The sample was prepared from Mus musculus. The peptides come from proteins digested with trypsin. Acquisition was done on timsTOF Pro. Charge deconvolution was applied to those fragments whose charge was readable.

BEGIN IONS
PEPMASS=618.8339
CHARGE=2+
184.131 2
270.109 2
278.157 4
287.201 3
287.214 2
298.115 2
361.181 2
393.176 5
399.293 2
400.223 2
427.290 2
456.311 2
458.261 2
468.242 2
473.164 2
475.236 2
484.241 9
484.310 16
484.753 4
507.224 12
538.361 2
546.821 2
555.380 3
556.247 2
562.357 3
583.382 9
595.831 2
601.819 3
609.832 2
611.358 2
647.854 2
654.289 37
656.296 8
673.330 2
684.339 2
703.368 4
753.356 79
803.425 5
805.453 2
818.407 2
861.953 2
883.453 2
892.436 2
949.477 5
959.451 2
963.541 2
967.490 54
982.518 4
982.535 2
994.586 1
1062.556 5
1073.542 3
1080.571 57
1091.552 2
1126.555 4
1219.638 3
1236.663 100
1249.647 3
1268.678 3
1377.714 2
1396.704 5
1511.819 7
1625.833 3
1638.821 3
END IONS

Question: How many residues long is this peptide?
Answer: It contains 10 residues.

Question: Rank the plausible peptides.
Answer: GVIK(+86.04)VFNDMK (prob. 0.90)

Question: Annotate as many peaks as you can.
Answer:
mz,ion
278.16,y2
393.18,y3
507.22,y4
654.29,y5
753.36,y6
967.49,y7
484.24,y7(2+)
1080.57,y8
484.31,b4
583.38,b5
949.48,y7-18
475.24,y7-18(2+)
1062.56,y8-18
1073.54,b9-17
555.38,a5
609.83,parent-18(2+)
1236.66,parent
427.29,internal VIK(+86.04)

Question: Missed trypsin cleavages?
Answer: The peptide contains none.